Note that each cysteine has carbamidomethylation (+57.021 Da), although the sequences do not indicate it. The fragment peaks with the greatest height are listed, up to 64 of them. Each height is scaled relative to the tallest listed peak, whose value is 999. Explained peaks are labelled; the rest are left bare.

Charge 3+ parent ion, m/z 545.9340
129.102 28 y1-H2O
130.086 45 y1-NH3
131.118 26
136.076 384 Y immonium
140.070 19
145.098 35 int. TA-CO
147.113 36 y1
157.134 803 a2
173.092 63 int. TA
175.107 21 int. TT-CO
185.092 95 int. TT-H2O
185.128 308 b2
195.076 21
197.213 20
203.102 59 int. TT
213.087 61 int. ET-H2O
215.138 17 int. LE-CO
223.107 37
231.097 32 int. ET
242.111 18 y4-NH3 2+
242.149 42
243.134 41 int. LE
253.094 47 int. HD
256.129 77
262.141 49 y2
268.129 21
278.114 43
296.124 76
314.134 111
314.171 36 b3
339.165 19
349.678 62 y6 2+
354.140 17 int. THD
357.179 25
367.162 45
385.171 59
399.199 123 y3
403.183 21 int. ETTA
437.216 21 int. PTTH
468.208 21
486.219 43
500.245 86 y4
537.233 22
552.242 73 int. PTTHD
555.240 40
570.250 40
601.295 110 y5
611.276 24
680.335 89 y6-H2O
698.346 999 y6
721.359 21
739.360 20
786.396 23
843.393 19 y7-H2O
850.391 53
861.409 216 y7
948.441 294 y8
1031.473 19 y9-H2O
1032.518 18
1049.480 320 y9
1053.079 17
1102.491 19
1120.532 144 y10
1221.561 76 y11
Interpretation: ALETTATSYPTTHDK
Certainty: 99%
Close rivals: none
Modified residues: none
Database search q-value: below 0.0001
Protein's organism: Sordaria macrospora
Neutral mass: 1634.780 Da
Order taken from the database: A1-L2

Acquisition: Material from Sordaria macrospora was analysed. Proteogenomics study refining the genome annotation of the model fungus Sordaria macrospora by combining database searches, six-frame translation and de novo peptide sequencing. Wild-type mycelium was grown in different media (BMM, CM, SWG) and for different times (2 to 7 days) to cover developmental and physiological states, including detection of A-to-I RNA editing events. Experimental condition: strain: R19027 (wild type); genotype: wild type; genome: PRJNA391581; material: mycelium; time: 7 days; medium: BMM liquid medium; method: trypsin digestion, pH 8. Peptides were generated by digestion with trypsin.